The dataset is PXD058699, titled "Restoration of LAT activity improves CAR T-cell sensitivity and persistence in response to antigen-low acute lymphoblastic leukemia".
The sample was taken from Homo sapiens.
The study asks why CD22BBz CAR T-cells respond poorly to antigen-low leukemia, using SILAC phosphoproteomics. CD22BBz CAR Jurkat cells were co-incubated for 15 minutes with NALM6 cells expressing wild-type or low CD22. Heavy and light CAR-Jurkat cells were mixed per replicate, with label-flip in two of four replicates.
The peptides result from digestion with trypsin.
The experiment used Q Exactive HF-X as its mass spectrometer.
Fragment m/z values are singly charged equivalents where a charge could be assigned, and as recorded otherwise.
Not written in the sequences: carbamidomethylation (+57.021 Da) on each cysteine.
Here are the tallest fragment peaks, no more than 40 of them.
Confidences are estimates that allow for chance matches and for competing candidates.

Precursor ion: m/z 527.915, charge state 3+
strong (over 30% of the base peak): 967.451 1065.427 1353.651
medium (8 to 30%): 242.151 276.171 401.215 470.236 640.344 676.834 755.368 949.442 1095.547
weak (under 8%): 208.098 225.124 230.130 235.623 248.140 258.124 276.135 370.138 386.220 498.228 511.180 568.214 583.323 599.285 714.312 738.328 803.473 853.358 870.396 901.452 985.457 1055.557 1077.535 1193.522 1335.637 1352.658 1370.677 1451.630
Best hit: IQFKPDDGIS[Phospho]PER - secure, 99%
Modified residues: phosphorylation on S10
Cleavages seen: 6 of 12
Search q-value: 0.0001
From protein: Far upstream element-binding protein 3 (FUBP3, Q96I24)
Position in protein: 287-299
Organism: Homo sapiens
Stretches of unproven order: I1-Q2, P5-G8, P11-R13
Peak identities: 225.124 = b2-NH3 | 235.623 = y4-H3PO4^2+ | 242.151 = b2 | 248.140 = internal QF-CO | 276.135 = internal QF | 276.171 = internal FK | 401.215 = y3 | 470.236 = y4-H3PO4 | 568.214 = y4 | 583.323 = y5-H3PO4 | 640.344 = y6-H3PO4 | 755.368 = y7-H3PO4 | 870.396 = y8-H3PO4 | 901.452 = b8 | 967.451 = y9-H3PO4 | 1065.427 = y9 | 1095.547 = y10-H3PO4 | 1193.522 = y10 | 1370.677 = y12-H3PO4 | 1451.630 = y12-NH3